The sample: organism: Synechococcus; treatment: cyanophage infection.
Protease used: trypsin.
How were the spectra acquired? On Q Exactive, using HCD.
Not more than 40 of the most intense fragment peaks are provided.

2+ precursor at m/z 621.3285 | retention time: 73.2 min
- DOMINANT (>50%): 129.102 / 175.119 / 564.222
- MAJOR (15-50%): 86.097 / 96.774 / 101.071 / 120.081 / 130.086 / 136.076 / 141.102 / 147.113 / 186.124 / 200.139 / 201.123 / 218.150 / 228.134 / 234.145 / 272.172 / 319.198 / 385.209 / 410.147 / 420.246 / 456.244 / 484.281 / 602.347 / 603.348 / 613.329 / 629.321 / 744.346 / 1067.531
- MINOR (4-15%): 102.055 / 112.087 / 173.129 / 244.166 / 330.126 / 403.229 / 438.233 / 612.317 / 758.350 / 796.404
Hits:
1. VLRDEPELDR - highly likely
Modifications: none; Precursor error: +1.0 ppm; Explained intensity: 24%; Bonds covered: 4 of 9; Measured neutral mass: 1240.642 Da; Order taken from the database: V1-D4, P6-E7, L8-D9
Annotated peaks:
  86.097 Imm-L/I
  102.055 Imm-E
  112.087 Imm-R-17
  175.119 y1
  403.229 y3
  484.281 b4
  612.317 precursor-18^2
  613.329 b5
  629.321 y5
  1067.531 b9